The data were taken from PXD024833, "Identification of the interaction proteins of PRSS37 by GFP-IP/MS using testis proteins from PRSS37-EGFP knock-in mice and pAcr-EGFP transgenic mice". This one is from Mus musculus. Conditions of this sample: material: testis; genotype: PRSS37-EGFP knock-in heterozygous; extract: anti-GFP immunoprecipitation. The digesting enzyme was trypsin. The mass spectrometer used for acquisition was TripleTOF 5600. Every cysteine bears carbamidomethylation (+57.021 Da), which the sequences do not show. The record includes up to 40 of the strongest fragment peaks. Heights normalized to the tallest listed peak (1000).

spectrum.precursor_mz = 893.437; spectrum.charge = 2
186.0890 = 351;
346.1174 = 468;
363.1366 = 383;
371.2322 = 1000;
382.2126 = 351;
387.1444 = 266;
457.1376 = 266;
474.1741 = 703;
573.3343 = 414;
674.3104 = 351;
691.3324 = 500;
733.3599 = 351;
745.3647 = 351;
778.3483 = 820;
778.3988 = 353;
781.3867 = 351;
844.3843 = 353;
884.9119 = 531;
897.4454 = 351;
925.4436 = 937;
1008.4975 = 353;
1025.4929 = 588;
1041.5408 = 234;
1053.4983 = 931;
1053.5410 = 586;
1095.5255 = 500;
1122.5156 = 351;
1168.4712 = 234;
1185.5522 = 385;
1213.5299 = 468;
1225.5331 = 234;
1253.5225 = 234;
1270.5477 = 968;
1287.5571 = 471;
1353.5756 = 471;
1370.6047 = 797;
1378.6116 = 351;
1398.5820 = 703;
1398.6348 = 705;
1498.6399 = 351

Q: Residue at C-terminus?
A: Lysine (K).

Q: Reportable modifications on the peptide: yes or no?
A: No, none.

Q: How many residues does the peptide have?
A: Number of residues: 14.

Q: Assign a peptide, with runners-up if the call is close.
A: RLEYESFQCGQQIK
Assignment confidence: 0.99

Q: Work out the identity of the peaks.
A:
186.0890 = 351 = int. GQ;
346.1174 = 468 = int. QCG;
363.1366 = 383 = unassigned;
371.2322 = 1000 = y3-NH3;
382.2126 = 351 = b3-NH3;
387.1444 = 266 = unassigned;
457.1376 = 266 = unassigned;
474.1741 = 703 = int. QCGQ;
573.3343 = 414 = y5;
674.3104 = 351 = b5-NH3;
691.3324 = 500 = b5;
733.3599 = 351 = y6;
745.3647 = 351 = unassigned;
778.3483 = 820 = unassigned;
778.3988 = 353 = unassigned;
781.3867 = 351 = unassigned;
844.3843 = 353 = y7-NH3;
884.9119 = 531 = prec-NH3^2;
897.4454 = 351 = a7;
925.4436 = 937 = b7;
1008.4975 = 353 = y8;
1025.4929 = 588 = unassigned;
1041.5408 = 234 = unassigned;
1053.4983 = 931 = b8;
1053.5410 = 586 = unassigned;
1095.5255 = 500 = y9;
1122.5156 = 351 = unassigned;
1168.4712 = 234 = unassigned;
1185.5522 = 385 = unassigned;
1213.5299 = 468 = b9;
1225.5331 = 234 = unassigned;
1253.5225 = 234 = b10-NH3;
1270.5477 = 968 = b10;
1287.5571 = 471 = unassigned;
1353.5756 = 471 = unassigned;
1370.6047 = 797 = y11-NH3;
1378.6116 = 351 = unassigned;
1398.5820 = 703 = unassigned;
1398.6348 = 705 = b11;
1498.6399 = 351 = y12-H2O

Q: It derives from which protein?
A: Protein GOLM2 (Golm2, Q6P2L7), residues 157 to 170.

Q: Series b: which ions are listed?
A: b5, b7, b8, b9, b10 and b11.

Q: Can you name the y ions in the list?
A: y5, y6, y8 and y9.

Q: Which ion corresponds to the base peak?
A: Assignment for m/z 371.2322: y3-NH3, i.e. the last 3 residues (QIK), charge 1+ after loss of ammonia.